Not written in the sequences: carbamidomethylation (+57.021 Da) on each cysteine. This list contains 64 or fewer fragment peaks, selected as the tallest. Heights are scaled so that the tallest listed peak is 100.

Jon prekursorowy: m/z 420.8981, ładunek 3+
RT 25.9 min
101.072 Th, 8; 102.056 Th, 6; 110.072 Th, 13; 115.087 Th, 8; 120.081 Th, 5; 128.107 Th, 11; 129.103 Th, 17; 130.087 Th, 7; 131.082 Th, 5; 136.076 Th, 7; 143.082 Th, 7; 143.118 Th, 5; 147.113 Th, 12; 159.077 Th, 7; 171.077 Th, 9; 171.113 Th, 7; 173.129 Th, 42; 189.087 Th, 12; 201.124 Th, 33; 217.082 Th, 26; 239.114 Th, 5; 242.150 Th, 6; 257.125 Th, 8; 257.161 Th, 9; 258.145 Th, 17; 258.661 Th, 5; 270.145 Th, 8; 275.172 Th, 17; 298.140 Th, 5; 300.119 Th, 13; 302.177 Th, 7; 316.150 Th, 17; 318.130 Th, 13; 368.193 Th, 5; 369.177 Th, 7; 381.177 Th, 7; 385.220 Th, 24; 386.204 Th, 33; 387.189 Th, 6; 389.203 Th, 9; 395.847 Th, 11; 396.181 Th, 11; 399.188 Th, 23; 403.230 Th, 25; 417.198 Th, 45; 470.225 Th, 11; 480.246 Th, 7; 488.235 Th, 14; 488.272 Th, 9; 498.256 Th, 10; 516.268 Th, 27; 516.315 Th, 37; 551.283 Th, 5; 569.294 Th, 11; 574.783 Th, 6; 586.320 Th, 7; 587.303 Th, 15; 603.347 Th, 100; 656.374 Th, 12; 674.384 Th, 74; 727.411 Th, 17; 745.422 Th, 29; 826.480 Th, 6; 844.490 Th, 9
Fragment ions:
- 603.347: y5
- 674.384: y6
- 417.198: b4
- 173.129: a2
- 516.315: y4
- 201.124: b2
- 386.204: y3-NH3
- 745.422: y7
- 516.268: b5
- 217.082: internal SE
- 403.230: y3
- 385.220: y3-H2O
- 399.188: b4-H2O
- 258.145: y2-NH3
- 275.172: y2
- 316.150: internal SEV
- 727.411: y7-H2O
- 129.103: y1-H2O
- 587.303: b6
- 300.119: internal TSE-H2O
- 318.130: internal TSE
- 656.374: y6-H2O
- 189.087: internal TS
- 147.113: y1
- 569.294: b6-H2O
- 498.256: b5-H2O
- 488.272: a5
- 257.161: y2-H2O
- 171.077: internal TS-H2O
- 389.203: a4
- 844.490: y8
- 115.087: internal AA-CO
- 270.145: b3-H2O
- 101.072: immonium Q
- 257.125: internal QQ
- 171.113: internal VA
- 586.320: y5-NH3
- 143.082: internal AA
- 130.087: y1-NH3
- 159.077: internal AS
- 302.177: y5(2+)
- 826.480: y8-H2O
- 387.189: internal SEVA
- 242.150: internal LQ
- 102.056: immonium E
- 131.082: internal AS-CO
- 298.140: internal SEV-H2O
- 258.661: y4(2+)
- 143.118: internal VA-CO
Best hit: VTSEVAASLQQK (firm)
PTMs: none | Elemental formula: C53H93N15O20 | Calculated monoisotopic mass: 1259.6721 Da | Matched intensity: 87% | Source protein: G patch domain-containing protein 2-like (GPATCH2L, Q9NWQ4) | Location: 135-146 | Species: Homo sapiens | Neutral mass: 1259.672 Da | Stretches of unproven order: V1-T2, S3-E4

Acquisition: Sample from Homo sapiens. Protein cleavage by trypsin. Frag. method: HCD.